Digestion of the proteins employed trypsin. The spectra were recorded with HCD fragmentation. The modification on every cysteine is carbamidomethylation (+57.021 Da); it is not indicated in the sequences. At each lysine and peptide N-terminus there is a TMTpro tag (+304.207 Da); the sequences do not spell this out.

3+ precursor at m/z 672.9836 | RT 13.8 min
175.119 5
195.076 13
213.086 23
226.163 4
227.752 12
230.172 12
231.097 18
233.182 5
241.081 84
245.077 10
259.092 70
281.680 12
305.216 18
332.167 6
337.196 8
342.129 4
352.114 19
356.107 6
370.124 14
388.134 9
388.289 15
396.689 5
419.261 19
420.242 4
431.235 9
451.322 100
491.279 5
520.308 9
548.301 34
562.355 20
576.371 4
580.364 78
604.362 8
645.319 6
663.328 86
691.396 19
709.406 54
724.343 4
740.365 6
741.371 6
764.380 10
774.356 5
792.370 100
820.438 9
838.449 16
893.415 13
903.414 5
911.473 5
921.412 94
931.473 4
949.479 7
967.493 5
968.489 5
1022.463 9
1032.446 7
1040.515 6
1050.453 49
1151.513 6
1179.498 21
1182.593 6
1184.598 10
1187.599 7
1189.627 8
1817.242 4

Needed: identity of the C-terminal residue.
Residue: lysine (K).

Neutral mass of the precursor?
Neutral mass: 2015.929 Da; formula: (m/z − 1.00728) × 3.

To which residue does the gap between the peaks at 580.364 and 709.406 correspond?
The interval measures 129.042 and matches glutamate (E), residue mass 129.043.

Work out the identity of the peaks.
226.163 is y1^2, 231.097 is int EE-CO, 241.081 is int EE-H2O, 245.077 is int ED, 259.092 is int EE, 281.680 is y2-H2O^2, 305.216 is cleaved tag, 370.124 is int EEE-H2O, 388.134 is int EEE, 419.261 is b1, 451.322 is y1, 520.308 is a2, 548.301 is b2, 562.355 is y2-H2O, 580.364 is y2, 645.319 is b3-H2O, 663.328 is b3, 691.396 is y3-H2O, 709.406 is y3, 764.380 is a4, 774.356 is b4-H2O, 792.370 is b4, 820.438 is y4-H2O, 838.449 is y4, 893.415 is a5, 921.412 is b5, 949.479 is y5-H2O, 967.493 is y5, 968.489 is y5 isotope, 1022.463 is a6, 1032.446 is b6-H2O, 1050.453 is b6, 1179.498 is b7

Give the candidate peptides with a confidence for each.
NEDEEEEEEEK
Match probability: 0.99
Also possible: n/a

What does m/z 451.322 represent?
m/z 451.322 represents y1, namely the last residue (K), charge 1+.